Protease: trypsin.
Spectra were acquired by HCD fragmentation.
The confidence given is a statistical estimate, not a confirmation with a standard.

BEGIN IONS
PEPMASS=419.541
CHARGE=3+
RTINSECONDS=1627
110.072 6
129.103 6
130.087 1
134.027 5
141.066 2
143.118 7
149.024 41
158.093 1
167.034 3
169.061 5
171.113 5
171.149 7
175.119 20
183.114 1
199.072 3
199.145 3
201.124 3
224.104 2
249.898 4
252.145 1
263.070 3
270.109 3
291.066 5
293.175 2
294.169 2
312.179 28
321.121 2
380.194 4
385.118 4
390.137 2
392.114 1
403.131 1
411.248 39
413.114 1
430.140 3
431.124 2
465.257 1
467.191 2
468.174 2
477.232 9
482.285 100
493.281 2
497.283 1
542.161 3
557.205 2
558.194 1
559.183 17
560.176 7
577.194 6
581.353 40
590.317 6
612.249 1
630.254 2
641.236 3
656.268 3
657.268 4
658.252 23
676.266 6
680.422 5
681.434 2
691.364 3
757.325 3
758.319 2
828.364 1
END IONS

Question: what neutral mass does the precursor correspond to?
With 1.00728 as the proton mass, (m/z − 1.00728) × 3 = 1255.601 Da.

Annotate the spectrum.
y1 (175.119); y2 (312.179); y3 (411.248); y4 (482.285); y5 (581.353); y6 (680.422); b5 (577.194); b6 (676.266); y1-NH3 (158.093); y2-H2O (294.169); y4-NH3 (465.257); b2-H2O (169.061); b3-H2O (270.109); b4-H2O (430.140); b4-NH3 (431.124); b5-H2O (559.183); b6-H2O (658.252); b7-H2O (757.325); b8-H2O (828.364); int. VA-CO (143.118); int. VA (171.113); int. VV-CO (171.149); int. VV (199.145); Imm-H (110.072)

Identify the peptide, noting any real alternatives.
1. Q[+0.9840]GTC[+57.0215]EVVAVHR, 0.99

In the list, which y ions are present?
y1, y2, y3, y4, y5 and y6.

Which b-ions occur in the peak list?
b5 and b6.

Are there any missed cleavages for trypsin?
No missed sites.